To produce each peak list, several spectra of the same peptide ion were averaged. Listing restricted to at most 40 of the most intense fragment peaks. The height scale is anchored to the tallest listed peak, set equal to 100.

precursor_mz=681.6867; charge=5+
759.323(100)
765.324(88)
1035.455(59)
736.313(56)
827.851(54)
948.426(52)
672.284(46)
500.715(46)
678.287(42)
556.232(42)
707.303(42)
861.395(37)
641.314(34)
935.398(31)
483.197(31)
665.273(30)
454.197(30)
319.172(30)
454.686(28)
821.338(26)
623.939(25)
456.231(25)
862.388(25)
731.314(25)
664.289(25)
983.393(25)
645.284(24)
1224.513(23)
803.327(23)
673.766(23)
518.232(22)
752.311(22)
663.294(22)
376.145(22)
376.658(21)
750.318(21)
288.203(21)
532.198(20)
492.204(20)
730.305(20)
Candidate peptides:
#1 GFGHHESSSGQSSSYSQHGSGSGHSSGYGQHGSR (prob. 90%)
Mods: none
Formula: C137H194N50O54
Calculated monoisotopic mass: 3403.3971 Da
Cleavages seen: 16 of 33
Protein's organism: Homo sapiens
Residues whose order the peaks leave open: G1-E6, S8-G10, S16-Q17, G19-H24, G27-Y28, G29-Q30, G32-R34
Identified fragments: 319.172 [y3+], 376.658 [b7++], 454.686 [b9-H2O++], 456.231 [y4+], 483.197 [b10-H2O++], 492.204 [b10++], 518.232 [y10++], 556.232 [b11++], 623.939 [y19+++], 641.314 [y6+], 665.273 [b6+], 678.287 [y20+++], 707.303 [y21+++], 736.313 [y22+++], 750.318 [y16-H2O++], 752.311 [b7+], 759.323 [y16++], 765.324 [y23+++], 803.327 [b16-NH3++], 821.338 [b8-H2O+], 827.851 [y17++], 861.395 [y8+], 862.388 [y8+ isotope], 935.398 [y19++], 948.426 [y9+], 983.393 [b10+], 1035.455 [y10+]

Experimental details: The sample derives from Homo sapiens. The method of fragmentation was HCD.